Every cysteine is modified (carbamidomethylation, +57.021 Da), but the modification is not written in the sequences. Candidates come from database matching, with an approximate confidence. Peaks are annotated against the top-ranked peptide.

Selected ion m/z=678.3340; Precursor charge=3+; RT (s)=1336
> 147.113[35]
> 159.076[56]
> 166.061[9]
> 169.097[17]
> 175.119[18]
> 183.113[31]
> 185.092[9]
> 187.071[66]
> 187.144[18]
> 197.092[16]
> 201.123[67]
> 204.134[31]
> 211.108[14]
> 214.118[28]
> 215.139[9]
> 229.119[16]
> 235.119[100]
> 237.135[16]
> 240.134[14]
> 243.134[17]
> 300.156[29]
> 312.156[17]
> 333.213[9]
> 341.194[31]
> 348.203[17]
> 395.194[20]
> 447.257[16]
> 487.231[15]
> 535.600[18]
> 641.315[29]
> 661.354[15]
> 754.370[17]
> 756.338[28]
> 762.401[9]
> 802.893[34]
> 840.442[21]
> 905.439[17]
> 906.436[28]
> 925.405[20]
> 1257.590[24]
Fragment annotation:
  147.113 y1 +K
  204.134 y2 +G
  341.194 y3 +H
  641.315 y5 +YH
  756.338 y6 +D
  1257.590 y11
  754.370 y13 2+ +HI
  802.893 y14 2+ +P
  187.071 b2 +DA
  300.156 b3 +L
  159.076 a2
  183.113 internal IS-H2O
  187.144 internal TL-CO
  201.123 internal IS
  215.139 internal TL
  229.119 internal LD
  235.119 internal PH
  243.134 internal LE
  348.203 internal PHI
First choice: DALEPHISAETLDYHHGK, 90%
Formula: C89H133N25O30
Error: +7.4 ppm
Intensity explained: 65%
Cleavages seen: 10 of 17
Protein's organism: Aliivibrio salmonicida
Likely also present: VNTIDHTLTEM[+15.9949]TDVNSVK/3 at m/z 678.33, with b2 214.118, y3 333.213, y4 447.257, y6 661.354, y7 762.401

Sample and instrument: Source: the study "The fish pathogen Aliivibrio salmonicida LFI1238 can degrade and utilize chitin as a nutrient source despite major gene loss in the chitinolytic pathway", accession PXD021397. Source organism: Aliivibrio salmonicida LFI1238. Experimental condition: strain: LFI1238; medium: minimal medium with 1% beta-chitin as sole carbon source; time: mid-exponential phase. Digestion was done with trypsin. Acquisition: HCD on Q Exactive.